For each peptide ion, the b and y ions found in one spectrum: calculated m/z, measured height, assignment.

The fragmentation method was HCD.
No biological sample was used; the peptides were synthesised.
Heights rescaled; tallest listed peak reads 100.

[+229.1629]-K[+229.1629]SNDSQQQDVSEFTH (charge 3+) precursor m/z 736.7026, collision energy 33
156.077 100 y1
257.124 34 y2
294.218 2 b1++
394.755 2 b3++
404.193 11 y3
452.269 32 b4++
495.785 6 b5++
533.235 3 y4
559.814 13 b6++
587.428 3 b1
620.267 6 y5
623.843 14 b7++
687.872 10 b8++
719.336 4 y6
745.386 54 b9++
794.920 15 b10++
834.363 2 y7
838.436 9 b11++
902.958 14 b12++
976.492 4 b13++
990.562 1 b5
1027.016 5 b14++
1118.621 2 b6
1246.679 2 b7
1305.571 1 y11

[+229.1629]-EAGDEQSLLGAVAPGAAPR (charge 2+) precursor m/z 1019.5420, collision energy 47
175.119 40 y1
272.172 43 y2
343.209 11 y3
359.213 100 b1
414.246 6 y4
430.250 25 b2
471.267 3 y5
487.271 16 b3
568.320 26 y6
602.298 76 b4
639.357 10 y7
731.341 23 b5
738.426 5 y8
809.463 3 y9
859.399 17 b6
866.484 7 y10
946.432 21 b7
979.568 5 y11
1059.516 7 b8
1092.652 2 y12
1172.600 2 b9
1179.684 2 y13
1229.621 3 b10
1300.658 1 b11
1307.743 1 y14
1436.786 2 y15

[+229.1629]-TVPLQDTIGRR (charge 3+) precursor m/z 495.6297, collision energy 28
175.119 16 y1
194.624 1 y3++
251.166 3 y4++
301.690 100 y5++
331.218 4 b1
359.204 5 y6++
388.242 8 y3
423.233 6 y7++
430.286 40 b2
501.326 6 y4
528.301 9 y9++
577.836 3 y10++
602.373 4 y5
640.423 18 b4
655.885 17 b10++
768.482 3 b5
883.509 21 b6
984.556 2 b7

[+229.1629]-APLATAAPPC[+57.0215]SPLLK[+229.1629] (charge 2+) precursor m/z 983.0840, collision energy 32
301.207 45 b1
376.276 25 y1
398.260 3 b2
489.360 10 y2
511.344 11 b3
522.310 2 y7++
570.836 30 y8++
582.381 20 b4
683.429 17 b5
699.497 22 y4
754.466 38 b6
786.529 8 y5
825.503 89 b7
832.984 6 y14++
922.556 3 b8
946.559 4 y6
1043.612 13 y7
1140.665 100 y8
1179.639 2 b10
1211.702 16 y9
1266.671 3 b11
1282.739 7 y10
1383.787 7 y11
1454.824 3 y12
1476.808 1 b13
1589.892 2 b14
1664.961 7 y14

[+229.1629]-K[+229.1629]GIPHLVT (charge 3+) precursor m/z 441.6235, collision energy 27
110.071 2 immonium H
219.134 3 y2
379.270 15 b3++
427.797 6 b4++
496.326 100 b5++
552.868 14 b6++
757.534 1 b3

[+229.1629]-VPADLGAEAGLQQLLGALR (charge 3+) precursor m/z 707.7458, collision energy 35
175.119 39 y1
288.203 22 y2
329.239 40 b1
359.240 13 y3
416.262 75 y4
497.328 9 b3
529.346 51 y5
612.355 100 b4
642.430 46 y6
670.388 14 y13++
725.440 45 b5
770.488 71 y7
782.461 92 b6
853.498 60 b7
896.999 12 y18++
898.547 86 y8
982.541 36 b8
1011.631 22 y9
1053.578 25 b9
1068.652 80 y10
1110.599 44 b10
1139.690 44 y11
1223.683 27 b11
1351.742 15 b12

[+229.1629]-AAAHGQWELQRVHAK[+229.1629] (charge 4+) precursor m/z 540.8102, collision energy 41
290.674 27 b4++
292.690 3 y3++
301.207 7 b1
319.185 15 b5++
372.244 41 b2
376.276 24 y1
383.214 8 b6++
420.274 2 y5++
443.282 100 b3
447.313 21 y2
484.304 4 y6++
573.320 2 y12+++
580.340 10 b4
584.372 16 y3
605.367 20 y8++
637.362 9 b5
683.440 10 y4
698.407 23 y9++
739.397 11 b11++
762.436 5 y10++
765.421 4 b6
790.947 16 y11++

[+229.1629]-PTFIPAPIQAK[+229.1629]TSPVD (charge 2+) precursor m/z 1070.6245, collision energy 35
330.166 5 y3
428.271 26 b2
575.339 100 b3
642.872 2 y10++
688.423 88 b4
726.917 1 y12++
785.476 4 b5
812.005 14 b11++
856.513 14 b6
862.529 11 b12++
875.504 11 y6
906.045 15 b13++
946.541 9 y7
1004.106 9 b15++
1066.650 2 b8
1074.599 5 y8
1194.708 2 b9
1265.745 2 b10
1284.736 18 y10
1355.773 3 y11
1452.826 39 y12
1565.910 3 y13

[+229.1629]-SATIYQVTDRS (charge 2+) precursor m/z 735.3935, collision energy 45
262.151 83 y2
317.202 43 b1
377.178 6 y3
388.239 43 b2
478.226 4 y4
489.287 100 b3
577.294 5 y5
602.371 91 b4
705.353 4 y6
765.434 38 b5
868.416 7 y7
893.493 16 b6
981.500 3 y8
1153.585 4 y10

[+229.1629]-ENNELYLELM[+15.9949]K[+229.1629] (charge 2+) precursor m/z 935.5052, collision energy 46
359.213 43 b1
376.276 25 y1
473.256 29 b2
587.299 44 b3
716.341 100 b4
829.425 54 b5
992.489 29 b6
1105.573 8 b7
1234.615 5 b8

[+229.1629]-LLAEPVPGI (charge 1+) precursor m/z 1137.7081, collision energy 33
286.176 32 y3
343.254 25 b1
385.245 1 y4
456.338 34 b2
482.297 3 y5
527.375 41 b3
656.418 100 b4
753.471 36 b5
852.539 54 b6
1006.613 2 b8

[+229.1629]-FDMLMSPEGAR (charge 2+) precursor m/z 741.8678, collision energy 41
175.119 100 y1
246.156 4 y2
303.178 56 y3
377.239 17 b1
432.220 5 y4
492.266 97 b2
529.273 20 y5
616.305 15 y6
623.306 70 b3
736.390 62 b4
747.345 12 y7
860.429 8 y8
867.431 27 b5
954.463 15 b6
991.470 40 y9
1106.497 10 y10
1180.558 2 b8
1237.579 2 b9

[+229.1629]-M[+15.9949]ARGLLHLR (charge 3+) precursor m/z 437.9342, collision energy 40
175.119 100 y1
213.135 15 y3++
269.677 4 y4++
288.203 23 y2
354.729 2 y6++
377.206 2 b1
425.262 37 y3
432.780 4 y7++
444.270 3 b6++
448.243 2 b2
468.299 41 y8++
512.800 2 b7++
538.346 31 y4
651.430 8 y5
708.452 28 y6
774.449 2 b5
887.533 2 b6
935.590 2 y8

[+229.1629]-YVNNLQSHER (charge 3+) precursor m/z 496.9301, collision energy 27
175.119 14 y1
221.114 5 y3++
264.630 11 y4++
304.162 10 y2
328.659 9 y5++
385.201 15 y6++
393.234 16 b1
441.220 18 y3
442.223 10 y7++
492.302 24 b2
499.244 2 y8++
528.253 96 y4
548.778 1 y9++
593.314 3 b8++
606.345 49 b3
656.311 100 y5
657.836 6 b9++
720.388 99 b4
769.395 10 y6
833.472 16 b5
961.530 2 b6
1048.562 1 b7